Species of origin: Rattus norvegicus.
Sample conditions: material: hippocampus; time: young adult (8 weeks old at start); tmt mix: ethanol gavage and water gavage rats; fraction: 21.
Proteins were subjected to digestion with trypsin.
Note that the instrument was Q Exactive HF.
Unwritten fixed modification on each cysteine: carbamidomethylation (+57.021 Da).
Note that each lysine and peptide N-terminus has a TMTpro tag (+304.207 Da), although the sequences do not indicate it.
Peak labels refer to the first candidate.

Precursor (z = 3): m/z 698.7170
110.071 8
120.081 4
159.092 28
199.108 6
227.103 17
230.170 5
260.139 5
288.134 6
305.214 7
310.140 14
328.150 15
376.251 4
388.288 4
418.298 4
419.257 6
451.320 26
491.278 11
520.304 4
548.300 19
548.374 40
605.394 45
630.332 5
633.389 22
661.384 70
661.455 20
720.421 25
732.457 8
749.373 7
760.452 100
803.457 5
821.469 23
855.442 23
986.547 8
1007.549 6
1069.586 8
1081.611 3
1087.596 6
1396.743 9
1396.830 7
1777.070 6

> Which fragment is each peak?
159.092 -> W immonium, 199.108 -> internal-PE-CO, 227.103 -> internal-PE, 260.139 -> internal-TW-CO, 288.134 -> internal-TW, 305.214 -> intact tag, 310.140 -> internal-PET-H2O, 328.150 -> internal-PET, 376.251 -> b1, 451.320 -> y1, 491.278 -> b2, 520.304 -> a3, 548.300 -> b3, 548.374 -> y2, 605.394 -> y3, 633.389 -> a4, 661.384 -> b4, 720.421 -> y4, 732.457 -> a5, 760.452 -> b5, 803.457 -> y5-H2O, 821.469 -> y5, 986.547 -> b7, 1007.549 -> y6, 1069.586 -> b8-H2O, 1087.596 -> b8

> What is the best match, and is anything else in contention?
ADGIVPETWTDGPK
Reliability: 99%